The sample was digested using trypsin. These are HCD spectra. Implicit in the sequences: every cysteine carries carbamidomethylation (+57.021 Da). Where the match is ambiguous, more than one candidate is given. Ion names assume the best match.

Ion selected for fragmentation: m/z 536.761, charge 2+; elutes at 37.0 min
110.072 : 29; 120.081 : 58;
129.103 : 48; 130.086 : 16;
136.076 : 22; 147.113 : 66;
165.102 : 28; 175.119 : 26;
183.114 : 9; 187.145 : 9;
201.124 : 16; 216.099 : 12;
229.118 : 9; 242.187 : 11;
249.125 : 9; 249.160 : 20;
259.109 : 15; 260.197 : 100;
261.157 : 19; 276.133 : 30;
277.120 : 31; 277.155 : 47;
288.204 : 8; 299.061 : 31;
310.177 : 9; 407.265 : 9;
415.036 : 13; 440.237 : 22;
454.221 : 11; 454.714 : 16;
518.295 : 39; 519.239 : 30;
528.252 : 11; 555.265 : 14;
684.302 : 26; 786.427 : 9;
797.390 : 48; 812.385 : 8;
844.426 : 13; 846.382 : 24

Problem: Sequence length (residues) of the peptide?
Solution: Number of residues: 8.

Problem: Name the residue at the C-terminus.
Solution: R, that is, arginine.

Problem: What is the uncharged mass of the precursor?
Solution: 1071.507 Da, from (m/z − 1.00728) × 2.

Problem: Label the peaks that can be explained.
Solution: 120.081 immonium F, 797.390 y6, 276.133 b2, 110.072 immonium H, 684.302 y5, 175.119 y1, 440.237 y3, 454.714 y7-17^2+, 259.109 b2-17, 555.265 y4, 528.252 p-17^2+, 454.221 y7-18^2+

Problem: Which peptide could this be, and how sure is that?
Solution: FQIEDHQR
Estimated confidence: secure, 99%

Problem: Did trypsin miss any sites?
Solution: No, none.

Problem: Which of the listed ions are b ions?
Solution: b2.

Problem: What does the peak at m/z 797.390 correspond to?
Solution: At m/z 797.390 the ion is y6, which denotes the last 6 residues (IEDHQR), charge 1+.